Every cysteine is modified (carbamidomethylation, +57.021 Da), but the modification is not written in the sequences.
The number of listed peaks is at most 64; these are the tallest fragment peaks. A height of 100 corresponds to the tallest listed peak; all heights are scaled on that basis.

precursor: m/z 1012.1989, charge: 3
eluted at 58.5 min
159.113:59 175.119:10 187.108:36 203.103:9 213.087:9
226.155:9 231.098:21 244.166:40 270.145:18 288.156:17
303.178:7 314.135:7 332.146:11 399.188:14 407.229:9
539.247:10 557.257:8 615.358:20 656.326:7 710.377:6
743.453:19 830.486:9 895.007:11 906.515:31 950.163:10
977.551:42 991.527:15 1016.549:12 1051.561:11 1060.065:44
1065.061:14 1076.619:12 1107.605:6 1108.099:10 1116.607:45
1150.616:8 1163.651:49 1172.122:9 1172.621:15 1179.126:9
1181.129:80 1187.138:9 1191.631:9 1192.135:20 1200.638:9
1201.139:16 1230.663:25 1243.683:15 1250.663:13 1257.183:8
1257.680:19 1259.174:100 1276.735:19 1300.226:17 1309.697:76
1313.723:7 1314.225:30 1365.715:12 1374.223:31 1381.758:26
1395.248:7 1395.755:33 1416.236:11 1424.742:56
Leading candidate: SVTETGVELSNEERNLLSVAYKNVVGAR 99%
Mods: none
Calculated monoisotopic mass: 3033.5731 Da
Mass error: +0.6 ppm
Bonds covered: 20 of 27
Stretches of unproven order: S1-V2, N11-E12, R14-L16, N23-V25, G26-A27
Fragment annotation: 159.113 (a2) | 175.119 (y1) | 187.108 (b2) | 203.103 (internal TE-CO) | 213.087 (internal TE-H2O) | 231.098 (internal TE) | 270.145 (b3-H2O) | 288.156 (b3) | 303.178 (y3) | 314.135 (internal TET-H2O) | 332.146 (internal TET) | 399.188 (b4-H2O) | 557.257 (b6-H2O) | 615.358 (y6) | 656.326 (b7-H2O) | 743.453 (y7) | 830.486 (y15^2) | 895.007 (y16^2) | 906.515 (y8) | 950.163 (y26^3) | 977.551 (y9) | 1016.549 (y18^2) | 1051.561 (y19-NH3^2) | 1060.065 (y19^2) | 1076.619 (y10) | 1107.605 (y20-H2O^2) | 1108.099 (y20-NH3^2) | 1116.607 (y20^2) | 1163.651 (y11) | 1172.122 (y21-H2O^2) | 1172.621 (y21-NH3^2) | 1181.129 (y21^2) | 1230.663 (y22^2) | 1250.663 (y23-NH3^2) | 1259.174 (y23^2) | 1276.735 (y12) | 1309.697 (y24^2) | 1365.715 (y25-NH3^2) | 1374.223 (y25^2) | 1416.236 (y26-NH3^2) | 1424.742 (y26^2)

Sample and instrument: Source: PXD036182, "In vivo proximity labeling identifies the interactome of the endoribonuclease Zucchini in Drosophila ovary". The sample was taken from Drosophila melanogaster. Sample conditions: material: ovary; genotype: transgenic Zucchini-TurboID; treatment: bait: Zucchini-TurboID; extract: streptavidin-enriched biotinylated peptides. Digestion protease: trypsin. Instrument: Orbitrap Eclipse; fragmentation: HCD.